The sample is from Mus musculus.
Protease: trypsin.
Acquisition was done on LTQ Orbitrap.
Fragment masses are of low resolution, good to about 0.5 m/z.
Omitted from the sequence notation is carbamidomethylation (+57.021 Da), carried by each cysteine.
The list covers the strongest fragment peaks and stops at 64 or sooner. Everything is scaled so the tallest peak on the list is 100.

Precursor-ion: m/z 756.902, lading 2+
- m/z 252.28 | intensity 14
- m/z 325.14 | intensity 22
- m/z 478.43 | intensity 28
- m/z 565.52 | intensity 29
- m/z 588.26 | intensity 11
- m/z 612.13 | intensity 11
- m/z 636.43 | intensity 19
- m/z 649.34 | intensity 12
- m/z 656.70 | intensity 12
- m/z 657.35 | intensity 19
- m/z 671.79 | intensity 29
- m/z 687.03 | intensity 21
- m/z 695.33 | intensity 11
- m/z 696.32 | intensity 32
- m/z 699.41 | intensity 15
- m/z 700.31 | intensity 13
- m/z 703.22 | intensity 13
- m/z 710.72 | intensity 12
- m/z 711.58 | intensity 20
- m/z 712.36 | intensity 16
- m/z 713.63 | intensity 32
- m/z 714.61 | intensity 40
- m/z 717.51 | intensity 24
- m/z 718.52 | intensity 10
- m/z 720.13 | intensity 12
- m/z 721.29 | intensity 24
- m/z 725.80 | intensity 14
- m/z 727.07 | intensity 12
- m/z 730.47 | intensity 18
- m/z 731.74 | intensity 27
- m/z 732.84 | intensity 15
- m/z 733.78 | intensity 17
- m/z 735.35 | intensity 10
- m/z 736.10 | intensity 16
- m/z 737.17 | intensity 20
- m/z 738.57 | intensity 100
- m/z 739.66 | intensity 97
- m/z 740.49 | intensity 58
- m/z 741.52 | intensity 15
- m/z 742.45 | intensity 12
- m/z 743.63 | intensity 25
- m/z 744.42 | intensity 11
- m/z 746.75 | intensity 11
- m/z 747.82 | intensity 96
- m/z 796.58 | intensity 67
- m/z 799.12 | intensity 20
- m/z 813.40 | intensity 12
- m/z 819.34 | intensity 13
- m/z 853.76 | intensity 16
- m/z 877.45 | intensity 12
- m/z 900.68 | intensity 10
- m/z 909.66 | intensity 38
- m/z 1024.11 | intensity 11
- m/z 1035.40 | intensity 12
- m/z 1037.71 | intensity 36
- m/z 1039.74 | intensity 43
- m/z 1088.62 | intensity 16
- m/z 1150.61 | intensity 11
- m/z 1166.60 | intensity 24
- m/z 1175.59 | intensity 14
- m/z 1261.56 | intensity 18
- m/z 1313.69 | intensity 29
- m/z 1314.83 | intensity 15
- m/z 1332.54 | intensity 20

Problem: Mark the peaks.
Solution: 252.28 = y2, 478.43 = y4, 565.52 = y5, 636.43 = y6, 699.41 = b6-H2O, 717.51 = b6, 718.52 = b6 M+1, 747.82 = precursor-H2O²⁺, 796.58 = y7, 877.45 = b7, 909.66 = y8, 1037.71 = y9, 1166.60 = y10, 1313.69 = y11, 1314.83 = y11 M+1

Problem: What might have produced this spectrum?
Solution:
1) AQFEQLCASLLAR[Label:13C(6)] (confidence 0.99)

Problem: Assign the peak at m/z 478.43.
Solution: It is y4 at m/z 478.43: the last 4 residues (LLAR), charge 1+.